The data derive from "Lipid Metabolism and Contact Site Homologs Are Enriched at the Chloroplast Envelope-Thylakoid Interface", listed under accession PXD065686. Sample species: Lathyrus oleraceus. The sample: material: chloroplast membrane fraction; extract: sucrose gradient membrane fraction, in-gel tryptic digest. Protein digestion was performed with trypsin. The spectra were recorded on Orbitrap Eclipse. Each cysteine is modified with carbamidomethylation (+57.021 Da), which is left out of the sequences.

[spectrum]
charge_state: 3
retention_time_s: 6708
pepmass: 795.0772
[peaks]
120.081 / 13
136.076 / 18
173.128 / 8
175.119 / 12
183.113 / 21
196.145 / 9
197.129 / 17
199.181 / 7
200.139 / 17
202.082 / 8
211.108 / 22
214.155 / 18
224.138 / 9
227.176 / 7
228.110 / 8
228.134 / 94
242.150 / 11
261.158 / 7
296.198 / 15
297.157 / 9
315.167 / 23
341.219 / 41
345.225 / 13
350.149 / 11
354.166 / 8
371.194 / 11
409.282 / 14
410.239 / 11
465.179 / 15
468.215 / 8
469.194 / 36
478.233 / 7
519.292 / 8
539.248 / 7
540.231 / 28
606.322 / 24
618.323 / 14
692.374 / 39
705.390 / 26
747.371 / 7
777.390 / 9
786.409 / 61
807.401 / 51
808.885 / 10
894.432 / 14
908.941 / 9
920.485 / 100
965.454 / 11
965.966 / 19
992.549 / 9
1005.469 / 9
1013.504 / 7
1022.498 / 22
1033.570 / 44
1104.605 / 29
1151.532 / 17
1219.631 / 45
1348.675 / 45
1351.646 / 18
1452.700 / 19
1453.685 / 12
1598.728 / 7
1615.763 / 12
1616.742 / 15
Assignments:
y2: 261.158
y5: 618.323
y6: 747.371
y7: 894.432
y8: 1022.498
y9: 1151.532
y11: 1351.646
y12: 1452.700
y13: 1615.763
y16++: 965.454
b2: 228.134
b3: 341.219
y8-NH3: 1005.469
y13-NH3: 1598.728
y17-NH3++: 1013.504
b2-NH3: 211.108
a2: 200.139
int(INS-H2O): 297.157
int(INS): 315.167
int(LEQ): 371.194
int(NSIY): 478.233
imm(F): 120.081
imm(Y): 136.076
Top candidate: LNLINSIYTSLEQFENDKNK - 99%
Error: +1.3 ppm
Intensity explained: 33%
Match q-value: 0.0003
Precursor neutral mass: 2382.210 Da